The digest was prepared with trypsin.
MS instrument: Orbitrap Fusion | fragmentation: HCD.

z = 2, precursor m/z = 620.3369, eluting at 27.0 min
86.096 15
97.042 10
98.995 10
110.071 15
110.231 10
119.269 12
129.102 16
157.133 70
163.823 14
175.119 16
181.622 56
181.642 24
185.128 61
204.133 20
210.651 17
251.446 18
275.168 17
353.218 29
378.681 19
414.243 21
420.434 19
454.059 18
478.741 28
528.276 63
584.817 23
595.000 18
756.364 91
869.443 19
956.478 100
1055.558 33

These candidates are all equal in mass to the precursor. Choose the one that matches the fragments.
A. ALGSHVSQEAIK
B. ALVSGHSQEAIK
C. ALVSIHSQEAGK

ALVSIHSQEAGK, option C. Matched b and y ions per candidate: 4 for A, 7 for B and 10 for C.

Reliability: confident
Matched peaks: immonium L/I (86.096) | immonium H (110.071) | y1-H2O (129.102) | a2 (157.133) | b2 (185.128) | y2 (204.133) | y3 (275.168) | b4-H2O (353.218) | y7²⁺ (378.681) | y9²⁺ (478.741) | y10²⁺ (528.276) | y11²⁺ (584.817) | y7 (756.364) | y8 (869.443) | y9 (956.478)